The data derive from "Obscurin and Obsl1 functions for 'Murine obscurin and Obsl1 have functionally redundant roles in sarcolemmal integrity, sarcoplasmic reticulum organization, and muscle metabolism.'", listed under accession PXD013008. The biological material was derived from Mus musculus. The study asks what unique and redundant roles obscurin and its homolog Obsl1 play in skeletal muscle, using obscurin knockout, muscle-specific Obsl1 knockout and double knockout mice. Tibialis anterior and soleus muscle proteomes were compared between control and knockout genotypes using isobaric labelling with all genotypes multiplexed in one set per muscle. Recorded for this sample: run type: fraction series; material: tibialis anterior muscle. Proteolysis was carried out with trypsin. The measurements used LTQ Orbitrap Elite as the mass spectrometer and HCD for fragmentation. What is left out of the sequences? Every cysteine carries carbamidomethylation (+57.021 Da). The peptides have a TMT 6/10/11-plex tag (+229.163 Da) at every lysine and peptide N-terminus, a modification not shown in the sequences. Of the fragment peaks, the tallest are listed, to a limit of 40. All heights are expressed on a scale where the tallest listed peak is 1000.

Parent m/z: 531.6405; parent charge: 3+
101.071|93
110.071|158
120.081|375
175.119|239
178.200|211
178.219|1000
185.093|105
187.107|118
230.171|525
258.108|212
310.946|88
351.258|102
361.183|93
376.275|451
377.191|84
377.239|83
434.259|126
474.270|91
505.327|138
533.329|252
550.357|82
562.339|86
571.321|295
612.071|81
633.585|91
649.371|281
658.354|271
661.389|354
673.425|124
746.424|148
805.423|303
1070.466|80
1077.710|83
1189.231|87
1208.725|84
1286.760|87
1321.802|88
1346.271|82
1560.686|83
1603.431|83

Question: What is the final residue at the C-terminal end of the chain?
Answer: Lysine, written K.

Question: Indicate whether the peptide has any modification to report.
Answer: None.

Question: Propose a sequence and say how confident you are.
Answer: FGVQVSPSGEK
Probability correct: 0.99
Alternatives: none in contention

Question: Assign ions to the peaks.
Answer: imm Q (101.071), imm F (120.081), intact tag (230.171), y1 (376.275), b1 (377.239), b2 (434.259), b3 (533.329), y3 (562.339), y9-18^2 (571.321), y4 (649.371), b4 (661.389), y5 (746.424)

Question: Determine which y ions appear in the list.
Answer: y1, y3, y4 and y5.

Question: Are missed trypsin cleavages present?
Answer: None.

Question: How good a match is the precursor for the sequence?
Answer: The computed m/z is 531.6398; the error is therefore +1.3 ppm.

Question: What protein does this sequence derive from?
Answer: NADH dehydrogenase [ubiquinone] iron-sulfur protein 6, mitochondrial (Ndufs6, P52503), residues 20 to 30.